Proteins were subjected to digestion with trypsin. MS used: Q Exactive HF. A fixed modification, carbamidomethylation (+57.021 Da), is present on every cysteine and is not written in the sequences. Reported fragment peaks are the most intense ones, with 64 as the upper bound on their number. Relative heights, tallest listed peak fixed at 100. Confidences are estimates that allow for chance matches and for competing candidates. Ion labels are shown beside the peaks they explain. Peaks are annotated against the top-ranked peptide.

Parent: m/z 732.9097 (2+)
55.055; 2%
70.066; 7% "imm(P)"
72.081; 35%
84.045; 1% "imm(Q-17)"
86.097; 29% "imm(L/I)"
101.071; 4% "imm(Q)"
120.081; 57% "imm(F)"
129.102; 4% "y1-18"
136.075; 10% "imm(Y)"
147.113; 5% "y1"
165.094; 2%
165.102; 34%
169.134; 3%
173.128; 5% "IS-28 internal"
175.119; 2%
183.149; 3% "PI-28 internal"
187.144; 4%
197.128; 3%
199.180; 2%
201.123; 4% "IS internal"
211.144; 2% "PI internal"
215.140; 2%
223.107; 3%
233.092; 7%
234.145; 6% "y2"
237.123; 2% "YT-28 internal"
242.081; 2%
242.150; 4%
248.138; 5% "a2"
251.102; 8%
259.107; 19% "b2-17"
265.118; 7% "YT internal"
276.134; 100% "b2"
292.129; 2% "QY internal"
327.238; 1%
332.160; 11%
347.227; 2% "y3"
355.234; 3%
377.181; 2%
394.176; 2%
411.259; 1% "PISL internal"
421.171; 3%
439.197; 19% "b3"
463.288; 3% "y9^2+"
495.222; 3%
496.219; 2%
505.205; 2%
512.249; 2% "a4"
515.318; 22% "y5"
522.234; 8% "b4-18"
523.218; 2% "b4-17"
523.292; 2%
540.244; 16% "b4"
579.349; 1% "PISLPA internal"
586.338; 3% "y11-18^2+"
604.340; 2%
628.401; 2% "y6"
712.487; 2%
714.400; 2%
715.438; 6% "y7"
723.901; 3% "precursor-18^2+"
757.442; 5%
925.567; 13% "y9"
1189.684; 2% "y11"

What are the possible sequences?
FQYTPISLPALSK - 99%

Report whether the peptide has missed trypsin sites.
No missed sites.

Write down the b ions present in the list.
b2, b3 and b4.

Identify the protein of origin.
Pim1 protein RNA transporter 2 (CNAG_06545, J9VVU6), residues 252 to 264.